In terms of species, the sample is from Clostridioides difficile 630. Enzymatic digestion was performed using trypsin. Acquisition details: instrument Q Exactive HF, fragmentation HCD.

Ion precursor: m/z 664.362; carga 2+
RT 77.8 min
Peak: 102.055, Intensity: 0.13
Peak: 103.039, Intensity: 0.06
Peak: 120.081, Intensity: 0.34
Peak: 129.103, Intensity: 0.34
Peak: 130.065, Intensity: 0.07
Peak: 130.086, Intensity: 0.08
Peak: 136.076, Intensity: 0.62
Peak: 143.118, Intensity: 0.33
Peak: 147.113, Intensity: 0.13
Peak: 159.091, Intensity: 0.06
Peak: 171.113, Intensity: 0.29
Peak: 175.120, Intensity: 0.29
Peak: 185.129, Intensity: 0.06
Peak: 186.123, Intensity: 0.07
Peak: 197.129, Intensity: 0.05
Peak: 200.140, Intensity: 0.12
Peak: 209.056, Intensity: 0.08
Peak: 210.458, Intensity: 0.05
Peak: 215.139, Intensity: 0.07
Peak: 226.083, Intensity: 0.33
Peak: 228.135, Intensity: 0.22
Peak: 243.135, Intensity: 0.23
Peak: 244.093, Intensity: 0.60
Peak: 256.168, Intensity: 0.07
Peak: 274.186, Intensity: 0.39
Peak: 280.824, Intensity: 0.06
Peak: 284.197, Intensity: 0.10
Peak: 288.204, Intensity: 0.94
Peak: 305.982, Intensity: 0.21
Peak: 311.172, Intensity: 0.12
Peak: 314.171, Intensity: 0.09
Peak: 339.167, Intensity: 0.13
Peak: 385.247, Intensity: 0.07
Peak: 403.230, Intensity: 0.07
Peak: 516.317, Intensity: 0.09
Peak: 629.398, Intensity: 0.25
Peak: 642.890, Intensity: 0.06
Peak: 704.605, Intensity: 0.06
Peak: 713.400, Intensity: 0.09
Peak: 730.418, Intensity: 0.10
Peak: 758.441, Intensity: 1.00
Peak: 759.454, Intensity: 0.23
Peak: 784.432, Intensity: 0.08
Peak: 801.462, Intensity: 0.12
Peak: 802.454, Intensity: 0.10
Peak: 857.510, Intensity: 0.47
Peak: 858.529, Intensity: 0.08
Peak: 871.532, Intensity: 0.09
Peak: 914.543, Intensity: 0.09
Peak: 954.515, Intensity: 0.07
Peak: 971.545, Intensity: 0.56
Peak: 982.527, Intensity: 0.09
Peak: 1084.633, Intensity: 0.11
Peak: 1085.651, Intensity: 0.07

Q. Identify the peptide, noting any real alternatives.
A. ENINVEIIDLR
P(correct): 99%
Could also be: nothing close

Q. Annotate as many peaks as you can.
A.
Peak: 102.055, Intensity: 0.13 [a1]
Peak: 103.039, Intensity: 0.06 [unassigned]
Peak: 120.081, Intensity: 0.34 [unassigned]
Peak: 129.103, Intensity: 0.34 [unassigned]
Peak: 130.065, Intensity: 0.07 [unassigned]
Peak: 130.086, Intensity: 0.08 [unassigned]
Peak: 136.076, Intensity: 0.62 [unassigned]
Peak: 143.118, Intensity: 0.33 [unassigned]
Peak: 147.113, Intensity: 0.13 [unassigned]
Peak: 159.091, Intensity: 0.06 [unassigned]
Peak: 171.113, Intensity: 0.29 [unassigned]
Peak: 175.120, Intensity: 0.29 [y1]
Peak: 185.129, Intensity: 0.06 [unassigned]
Peak: 186.123, Intensity: 0.07 [unassigned]
Peak: 197.129, Intensity: 0.05 [unassigned]
Peak: 200.140, Intensity: 0.12 [internal-NI-28]
Peak: 209.056, Intensity: 0.08 [unassigned]
Peak: 210.458, Intensity: 0.05 [unassigned]
Peak: 215.139, Intensity: 0.07 [internal-EI-28]
Peak: 226.083, Intensity: 0.33 [b2-18]
Peak: 228.135, Intensity: 0.22 [internal-NI]
Peak: 243.135, Intensity: 0.23 [internal-EI]
Peak: 244.093, Intensity: 0.60 [b2]
Peak: 256.168, Intensity: 0.07 [unassigned]
Peak: 274.186, Intensity: 0.39 [unassigned]
Peak: 280.824, Intensity: 0.06 [unassigned]
Peak: 284.197, Intensity: 0.10 [unassigned]
Peak: 288.204, Intensity: 0.94 [y2]
Peak: 305.982, Intensity: 0.21 [unassigned]
Peak: 311.172, Intensity: 0.12 [unassigned]
Peak: 314.171, Intensity: 0.09 [unassigned]
Peak: 339.167, Intensity: 0.13 [b3-18]
Peak: 385.247, Intensity: 0.07 [unassigned]
Peak: 403.230, Intensity: 0.07 [y3]
Peak: 516.317, Intensity: 0.09 [y4]
Peak: 629.398, Intensity: 0.25 [y5]
Peak: 642.890, Intensity: 0.06 [unassigned]
Peak: 704.605, Intensity: 0.06 [unassigned]
Peak: 713.400, Intensity: 0.09 [unassigned]
Peak: 730.418, Intensity: 0.10 [unassigned]
Peak: 758.441, Intensity: 1.00 [y6]
Peak: 759.454, Intensity: 0.23 [unassigned]
Peak: 784.432, Intensity: 0.08 [unassigned]
Peak: 801.462, Intensity: 0.12 [unassigned]
Peak: 802.454, Intensity: 0.10 [unassigned]
Peak: 857.510, Intensity: 0.47 [y7]
Peak: 858.529, Intensity: 0.08 [unassigned]
Peak: 871.532, Intensity: 0.09 [unassigned]
Peak: 914.543, Intensity: 0.09 [unassigned]
Peak: 954.515, Intensity: 0.07 [unassigned]
Peak: 971.545, Intensity: 0.56 [y8]
Peak: 982.527, Intensity: 0.09 [unassigned]
Peak: 1084.633, Intensity: 0.11 [y9]
Peak: 1085.651, Intensity: 0.07 [unassigned]